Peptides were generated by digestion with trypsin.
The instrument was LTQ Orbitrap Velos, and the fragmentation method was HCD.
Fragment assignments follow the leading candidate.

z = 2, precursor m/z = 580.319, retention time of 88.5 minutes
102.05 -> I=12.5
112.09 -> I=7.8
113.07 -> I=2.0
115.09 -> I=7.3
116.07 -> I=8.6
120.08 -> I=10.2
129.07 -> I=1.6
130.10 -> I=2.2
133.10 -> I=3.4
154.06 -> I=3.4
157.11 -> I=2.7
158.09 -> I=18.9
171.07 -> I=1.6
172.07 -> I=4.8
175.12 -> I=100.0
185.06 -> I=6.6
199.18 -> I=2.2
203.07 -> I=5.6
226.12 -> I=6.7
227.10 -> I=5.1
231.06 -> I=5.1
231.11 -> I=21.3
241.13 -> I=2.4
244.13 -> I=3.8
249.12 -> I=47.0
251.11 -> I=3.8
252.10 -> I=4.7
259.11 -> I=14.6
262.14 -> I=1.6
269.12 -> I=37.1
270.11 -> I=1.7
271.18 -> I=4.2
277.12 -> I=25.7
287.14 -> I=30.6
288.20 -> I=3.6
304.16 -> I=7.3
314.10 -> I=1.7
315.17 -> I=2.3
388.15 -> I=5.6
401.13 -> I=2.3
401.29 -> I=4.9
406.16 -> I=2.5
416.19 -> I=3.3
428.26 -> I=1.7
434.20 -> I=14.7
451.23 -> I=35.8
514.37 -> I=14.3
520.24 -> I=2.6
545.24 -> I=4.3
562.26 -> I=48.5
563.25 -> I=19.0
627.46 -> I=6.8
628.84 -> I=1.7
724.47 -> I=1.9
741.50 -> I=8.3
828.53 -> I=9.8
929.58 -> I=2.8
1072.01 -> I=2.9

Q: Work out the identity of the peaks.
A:
175.12 → y1+
288.20 → y2+
401.29 → y3+
514.37 → y4+
627.46 → y5+
741.50 → y6+
828.53 → y7+
929.58 → y8+
231.06 → b2+
157.11 → y1-H2O+
158.09 → y1-NH3+
271.18 → y2-NH3+
724.47 → y6-NH3+
314.10 → b3-H2O+
401.13 → b4-H2O+
203.07 → a2+
315.17 → internal SNI
112.09 → immonium R-NH3

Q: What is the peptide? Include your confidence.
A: DDTSNILILR
Chance of being right: 99%

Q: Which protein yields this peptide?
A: HTH domain-containing protein (FQA18_02045, A0A6C0UTW8), residues 155 to 164 (not unique: other genes encoding it, 1).